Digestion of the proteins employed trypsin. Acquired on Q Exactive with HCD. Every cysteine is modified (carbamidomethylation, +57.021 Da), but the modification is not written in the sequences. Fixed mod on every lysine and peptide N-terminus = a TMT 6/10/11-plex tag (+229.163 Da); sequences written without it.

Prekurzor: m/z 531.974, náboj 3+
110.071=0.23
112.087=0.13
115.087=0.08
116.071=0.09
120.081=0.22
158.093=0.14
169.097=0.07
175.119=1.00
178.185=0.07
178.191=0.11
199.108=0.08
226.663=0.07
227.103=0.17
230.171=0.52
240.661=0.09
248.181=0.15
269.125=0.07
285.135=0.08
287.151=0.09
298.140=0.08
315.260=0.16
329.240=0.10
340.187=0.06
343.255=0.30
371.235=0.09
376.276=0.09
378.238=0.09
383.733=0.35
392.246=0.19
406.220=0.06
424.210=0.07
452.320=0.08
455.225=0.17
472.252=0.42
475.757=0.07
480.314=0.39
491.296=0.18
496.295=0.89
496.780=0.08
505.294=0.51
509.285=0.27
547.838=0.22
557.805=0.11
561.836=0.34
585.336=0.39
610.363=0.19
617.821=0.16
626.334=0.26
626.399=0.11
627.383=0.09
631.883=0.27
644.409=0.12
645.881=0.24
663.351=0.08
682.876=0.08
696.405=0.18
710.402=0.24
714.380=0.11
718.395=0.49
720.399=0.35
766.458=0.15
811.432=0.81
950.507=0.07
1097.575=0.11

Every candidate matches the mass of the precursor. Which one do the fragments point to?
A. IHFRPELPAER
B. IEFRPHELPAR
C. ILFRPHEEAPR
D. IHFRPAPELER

Choice A, IHFRPELPAER. The b and y ions that match come to 18 for A, 6 for B, 6 for C and 13 for D.

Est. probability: 99%
Peak annotations:
175.119,y1
472.252,y4
585.336,y5
714.380,y6
811.432,y7
406.220,y7^2
557.805,y9^2
626.334,y10^2
343.255,b1
480.314,b2
240.661,b2^2
627.383,b3
392.246,b4^2
505.294,b6^2
561.836,b7^2
610.363,b8^2
645.881,b9^2
710.402,b10^2
158.093,y1-NH3
455.225,y4-NH3
950.507,y8-NH3
475.757,y8-NH3^2
1097.575,y9-NH3
617.821,y10-NH3^2
766.458,b4-NH3
383.733,b4-NH3^2
496.780,b6-NH3^2
315.260,a1
452.320,a2
169.097,internal PA
199.108,internal PE-CO
227.103,internal PE
285.135,internal HF
298.140,internal PAE
340.187,internal PEL
110.071,H immonium
112.087,R-NH3 immonium
120.081,F immonium
230.171,cleaved tag